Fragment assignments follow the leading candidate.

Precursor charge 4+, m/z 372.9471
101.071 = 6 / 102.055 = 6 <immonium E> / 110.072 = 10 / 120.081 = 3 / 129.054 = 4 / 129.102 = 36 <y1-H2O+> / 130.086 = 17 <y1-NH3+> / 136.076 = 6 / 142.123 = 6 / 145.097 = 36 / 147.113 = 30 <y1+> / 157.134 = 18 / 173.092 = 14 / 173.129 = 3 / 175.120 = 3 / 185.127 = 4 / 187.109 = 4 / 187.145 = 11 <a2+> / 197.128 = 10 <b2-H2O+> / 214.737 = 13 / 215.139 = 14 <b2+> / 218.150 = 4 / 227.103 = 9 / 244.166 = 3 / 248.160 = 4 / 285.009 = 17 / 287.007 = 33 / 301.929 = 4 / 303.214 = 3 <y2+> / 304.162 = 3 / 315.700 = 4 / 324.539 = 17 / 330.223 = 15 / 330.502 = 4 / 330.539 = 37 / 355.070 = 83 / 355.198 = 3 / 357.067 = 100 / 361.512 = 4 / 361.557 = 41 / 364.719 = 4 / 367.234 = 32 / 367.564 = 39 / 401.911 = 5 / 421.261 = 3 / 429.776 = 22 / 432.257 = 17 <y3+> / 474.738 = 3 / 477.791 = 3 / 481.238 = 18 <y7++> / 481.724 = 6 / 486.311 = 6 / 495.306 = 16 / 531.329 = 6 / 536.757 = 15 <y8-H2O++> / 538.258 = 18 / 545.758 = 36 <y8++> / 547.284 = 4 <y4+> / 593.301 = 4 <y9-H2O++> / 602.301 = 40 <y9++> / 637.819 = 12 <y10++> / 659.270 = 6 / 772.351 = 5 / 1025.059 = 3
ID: LTALEEREN[+0.9840]ERK - near certain, 99%
Modifications: deamidation on N9
Monoisotopic mass: 1487.7580 Da
Mass error: +0.9 ppm
Share of listed intensity explained: 28%
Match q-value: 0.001
Source protein: Spectrin beta chain (Sptbn2, Q68FG2)
Position in protein: 2075-2086
Taxon: Mus musculus

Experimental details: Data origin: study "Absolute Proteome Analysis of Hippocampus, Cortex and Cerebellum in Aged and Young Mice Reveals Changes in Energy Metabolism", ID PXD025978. The biological material was derived from Mus musculus. The sample: strain: C57BL/10J; extract: SDS lysate, MED FASP LysC and trypsin digest. Protease: trypsin. MS/MS on Q Exactive HF, fragmentation by HCD.